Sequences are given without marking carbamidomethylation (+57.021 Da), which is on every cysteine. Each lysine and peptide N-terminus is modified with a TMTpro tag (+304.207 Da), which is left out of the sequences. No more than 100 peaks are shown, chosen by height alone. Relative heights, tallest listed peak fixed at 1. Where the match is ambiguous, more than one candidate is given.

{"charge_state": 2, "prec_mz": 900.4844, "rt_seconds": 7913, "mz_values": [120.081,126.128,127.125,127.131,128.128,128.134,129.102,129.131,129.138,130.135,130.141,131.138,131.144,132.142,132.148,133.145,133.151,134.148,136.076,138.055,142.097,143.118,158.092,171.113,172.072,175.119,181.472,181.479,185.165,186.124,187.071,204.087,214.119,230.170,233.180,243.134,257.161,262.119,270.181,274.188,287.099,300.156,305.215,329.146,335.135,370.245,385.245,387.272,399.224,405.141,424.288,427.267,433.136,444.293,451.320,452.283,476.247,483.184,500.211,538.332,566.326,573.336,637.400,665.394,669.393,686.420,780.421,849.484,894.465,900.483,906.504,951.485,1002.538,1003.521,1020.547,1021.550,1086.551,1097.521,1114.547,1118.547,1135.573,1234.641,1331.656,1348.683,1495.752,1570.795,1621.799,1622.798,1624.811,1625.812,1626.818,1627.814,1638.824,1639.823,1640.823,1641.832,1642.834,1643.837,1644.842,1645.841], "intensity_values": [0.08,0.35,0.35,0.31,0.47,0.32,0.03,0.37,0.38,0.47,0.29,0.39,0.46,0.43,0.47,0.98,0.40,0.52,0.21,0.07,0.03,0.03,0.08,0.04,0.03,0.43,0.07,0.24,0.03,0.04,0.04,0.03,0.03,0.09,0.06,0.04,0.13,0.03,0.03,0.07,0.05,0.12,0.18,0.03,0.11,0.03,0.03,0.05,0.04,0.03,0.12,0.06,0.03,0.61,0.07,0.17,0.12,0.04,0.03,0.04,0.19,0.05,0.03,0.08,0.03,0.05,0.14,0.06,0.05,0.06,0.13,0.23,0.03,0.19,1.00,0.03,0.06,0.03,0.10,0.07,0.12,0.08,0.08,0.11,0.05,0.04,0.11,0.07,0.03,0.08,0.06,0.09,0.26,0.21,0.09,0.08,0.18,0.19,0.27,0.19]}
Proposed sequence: FNVDNGYLEGLVR
P(correct): 0.99
Mods: only the fixed ones; Molecular formula: C75[13C]7H127N19[15N]2O24; Monoisotopic mass: 1798.9538 Da; Precursor error: +0.2 ppm; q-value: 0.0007; Measured neutral mass: 1798.954 Da; Peptide ends: one end was not made by the enzyme; Residues the ladder does not order: none
Ion assignments: y9 at 1020.547, tag reporter at 133.145, y4 at 444.293, tag reporter at 134.148, tag reporter at 132.148, tag reporter at 128.128, tag reporter at 130.135, tag reporter at 131.144, y1 at 175.119, tag reporter at 132.142, tag reporter at 133.151, tag reporter at 131.138, tag reporter at 129.138, tag reporter at 129.131, tag reporter at 126.128, tag reporter at 127.125, tag reporter at 128.134, tag reporter at 127.131, tag reporter at 130.141, b6 at 951.485, imm Y at 136.076, b2 at 566.326, y9-NH3 at 1003.521, cleaved tag at 305.215, b1 at 452.283, b4 at 780.421, y8 at 906.504, y2-NH3 at 257.161, LEG internal at 300.156, y10 at 1135.573, a1 at 424.288, y12 at 1348.683, NGY internal at 335.135, b7 at 1114.547, y1-NH3 at 158.092, y11 at 1234.641, b3 at 665.394, y12-NH3 at 1331.656, imm F at 120.081, y10-NH3 at 1118.547, y2 at 274.188, a7 at 1086.551, parent²⁺ at 900.483, y4-NH3 at 427.267, y7 at 849.484, y5 at 573.336, DNG internal at 287.099, b5 at 894.465, y6 at 686.420, y3 at 387.272, GL internal at 171.113, LE internal at 243.134, EG internal at 187.071, a2 at 538.332, EGLV internal at 399.224, NV-CO internal at 186.124, NV internal at 214.119, a3 at 637.400, y9 M+1 at 1021.550, y9-H2O at 1002.538, NVD internal at 329.146, GL-CO internal at 143.118, y3-NH3 at 370.245, NG internal at 172.072, b7-NH3 at 1097.521, GLV internal at 270.181, y6-NH3 at 669.393

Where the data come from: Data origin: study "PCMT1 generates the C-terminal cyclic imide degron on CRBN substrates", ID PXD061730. Species listed for the study: Homo sapiens and Mus musculus. Recorded for this sample: run type: fraction series; material: hippocampus; tmt channels: wild type and Crbn knockout mice (4 each); fraction: 14. Proteolysis was carried out with trypsin. Acquisition details: instrument Orbitrap Eclipse, fragmentation HCD.